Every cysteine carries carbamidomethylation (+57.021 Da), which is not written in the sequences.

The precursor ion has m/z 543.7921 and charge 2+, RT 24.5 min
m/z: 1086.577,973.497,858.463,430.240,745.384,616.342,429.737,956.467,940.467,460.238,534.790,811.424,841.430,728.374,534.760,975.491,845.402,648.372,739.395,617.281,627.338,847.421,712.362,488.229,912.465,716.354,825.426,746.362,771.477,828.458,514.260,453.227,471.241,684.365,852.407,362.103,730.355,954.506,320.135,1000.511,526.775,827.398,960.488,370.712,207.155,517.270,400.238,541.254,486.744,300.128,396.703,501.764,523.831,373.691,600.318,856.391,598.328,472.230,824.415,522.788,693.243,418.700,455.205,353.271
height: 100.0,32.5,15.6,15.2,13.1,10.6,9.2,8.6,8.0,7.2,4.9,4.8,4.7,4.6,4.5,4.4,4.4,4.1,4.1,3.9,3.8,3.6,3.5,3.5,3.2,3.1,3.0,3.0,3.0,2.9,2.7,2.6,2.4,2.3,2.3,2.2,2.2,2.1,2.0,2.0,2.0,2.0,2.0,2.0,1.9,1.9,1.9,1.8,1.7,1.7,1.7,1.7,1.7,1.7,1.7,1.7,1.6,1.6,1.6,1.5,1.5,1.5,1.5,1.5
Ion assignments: {"460.238": "y(4)", "616.342": "y(5) +R", "745.384": "y(6) +E", "858.463": "y(7) +L", "429.737": "y(7)++", "973.497": "y(8) +D", "471.241": "b(4)", "627.338": "b(5) +R", "811.424": "b(7) +PS", "940.467": "b(8) +E", "598.328": "y(5)-H2O", "841.430": "y(7)-NH3", "956.467": "y(8)-NH3", "453.227": "b(4)-H2O", "534.790": "precursor-H2O++", "1086.577": "precursor", "514.260": "internal-DLER"}
Assignment: LDLERPSEK (prob. 0.99)
Chemical formula: C46H79N13O17
Theoretical neutral mass: 1085.5717 Da
Intensity explained: 64%
Bond coverage: 7 of 8
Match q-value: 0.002
From protein: Ubiquinol oxidase subunit 2 (qoxA, A0A0H3C994)
Position in protein: 262-270
Measured neutral mass: 1085.570 Da
Cleavage: one end was not made by the enzyme
Stretches of unproven order: P6-S7

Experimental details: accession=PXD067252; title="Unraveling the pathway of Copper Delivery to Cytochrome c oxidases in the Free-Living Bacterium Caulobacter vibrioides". The sample under study is from Caulobacter vibrioides NA1000. Experimental condition: strain: NA1000; material: whole cells. The sample was digested using trypsin. Instrument: timsTOF Pro.